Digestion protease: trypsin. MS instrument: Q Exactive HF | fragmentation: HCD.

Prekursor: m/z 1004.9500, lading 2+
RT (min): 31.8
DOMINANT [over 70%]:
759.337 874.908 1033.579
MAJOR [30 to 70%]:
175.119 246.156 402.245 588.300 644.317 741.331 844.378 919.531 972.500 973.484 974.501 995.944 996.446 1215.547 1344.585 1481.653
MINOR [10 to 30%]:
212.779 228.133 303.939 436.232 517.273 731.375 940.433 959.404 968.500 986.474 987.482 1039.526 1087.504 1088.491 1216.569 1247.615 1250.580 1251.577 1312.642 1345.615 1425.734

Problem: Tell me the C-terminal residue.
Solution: Arginine, written R.

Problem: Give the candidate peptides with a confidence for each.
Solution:
- EMPAVHEQKDQYAFC(cam)R (99%)

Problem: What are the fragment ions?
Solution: y1 at 175.12, y11^2 at 741.33, y6 at 844.38, y14^2 at 874.91, y15^2 at 940.43, y7 at 959.40, parent-H2O^2 at 995.94, parent-NH3^2 at 996.45, y8 at 1087.50, y9 at 1215.55, y10 at 1344.59, y11 at 1481.65

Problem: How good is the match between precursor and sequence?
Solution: That is an error of -3.8 ppm, since the calculated m/z is 1004.9538.

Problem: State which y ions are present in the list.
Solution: y1, y6, y7, y8, y9, y10, y11, y14 and y15.

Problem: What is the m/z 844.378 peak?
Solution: For m/z 844.378, the assignment is y6: the last 6 residues (QYAFCR), charge 1+.